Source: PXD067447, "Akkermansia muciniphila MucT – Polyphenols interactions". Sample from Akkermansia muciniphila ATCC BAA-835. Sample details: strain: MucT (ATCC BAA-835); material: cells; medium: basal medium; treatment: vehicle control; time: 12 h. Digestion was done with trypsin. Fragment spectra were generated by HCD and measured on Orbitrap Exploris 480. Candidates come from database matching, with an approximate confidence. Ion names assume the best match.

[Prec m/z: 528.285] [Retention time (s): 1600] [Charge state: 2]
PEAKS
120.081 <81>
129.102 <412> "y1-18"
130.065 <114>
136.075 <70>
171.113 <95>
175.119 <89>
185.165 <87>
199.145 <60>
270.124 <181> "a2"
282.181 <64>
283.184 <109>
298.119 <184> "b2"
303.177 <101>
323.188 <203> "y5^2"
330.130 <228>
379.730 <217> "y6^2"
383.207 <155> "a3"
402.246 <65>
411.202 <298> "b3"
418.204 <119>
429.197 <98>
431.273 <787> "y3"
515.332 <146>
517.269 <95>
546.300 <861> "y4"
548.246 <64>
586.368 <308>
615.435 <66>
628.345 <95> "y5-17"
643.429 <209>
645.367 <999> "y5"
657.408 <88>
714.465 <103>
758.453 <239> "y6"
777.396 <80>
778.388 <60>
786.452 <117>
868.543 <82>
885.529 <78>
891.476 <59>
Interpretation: (pyro)-QWIVDQRK
Confidence in the match: 0.99
Elemental formula: C48H74N14O13; Intensity explained: 61%; Protein match: Sulfatase (Amuc_0451, B2UNH7); Residues: 227-234; Precursor neutral mass: 1054.555 Da; Residues whose order the peaks leave open: Q1-W2, Q6-K8